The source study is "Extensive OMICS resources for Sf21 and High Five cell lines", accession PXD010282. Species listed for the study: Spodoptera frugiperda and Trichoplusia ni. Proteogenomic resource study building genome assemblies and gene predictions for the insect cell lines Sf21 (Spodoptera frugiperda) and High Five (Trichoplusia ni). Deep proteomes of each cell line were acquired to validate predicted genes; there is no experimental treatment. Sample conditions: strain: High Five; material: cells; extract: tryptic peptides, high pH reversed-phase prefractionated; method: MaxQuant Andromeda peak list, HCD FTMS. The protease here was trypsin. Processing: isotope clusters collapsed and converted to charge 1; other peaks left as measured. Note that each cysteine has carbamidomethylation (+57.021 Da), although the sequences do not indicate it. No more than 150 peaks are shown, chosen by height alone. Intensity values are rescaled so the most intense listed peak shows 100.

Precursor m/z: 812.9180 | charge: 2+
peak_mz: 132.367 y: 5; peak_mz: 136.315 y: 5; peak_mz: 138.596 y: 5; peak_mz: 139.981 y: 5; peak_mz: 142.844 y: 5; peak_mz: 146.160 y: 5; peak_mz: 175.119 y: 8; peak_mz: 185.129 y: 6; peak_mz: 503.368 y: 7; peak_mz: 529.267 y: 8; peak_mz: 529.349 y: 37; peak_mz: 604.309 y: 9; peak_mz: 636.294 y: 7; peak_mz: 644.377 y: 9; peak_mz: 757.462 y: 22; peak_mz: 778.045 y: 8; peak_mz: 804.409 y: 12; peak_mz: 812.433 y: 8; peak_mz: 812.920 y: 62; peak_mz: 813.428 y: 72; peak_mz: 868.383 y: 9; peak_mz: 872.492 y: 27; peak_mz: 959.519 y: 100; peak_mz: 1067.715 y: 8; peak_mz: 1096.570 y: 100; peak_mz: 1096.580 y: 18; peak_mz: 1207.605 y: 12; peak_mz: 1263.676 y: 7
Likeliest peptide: ALDTQHSDLDAIVAR
ID confidence: confident, 99%
Mods: none; Formula: C68H113N21O25; Calculated monoisotopic mass: 1623.8216 Da; Share of listed intensity explained: 84%; Bond coverage: 8 of 14; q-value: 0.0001; Order taken from the database: A1-L2, D3-Q5, A11-A14
Assignments: 1096.570 = y10, 959.519 = y9, 813.428 = precursor(2+)+i, 812.920 = precursor(2+), 529.349 = y5, 872.492 = y8, 757.462 = y7, 1207.605 = y11-NH3, 804.409 = precursor-NH3(2+), 604.309 = y11-NH3(2+), 868.383 = b8, 644.377 = y6, 175.119 = y1, 529.267 = b5, 185.129 = b2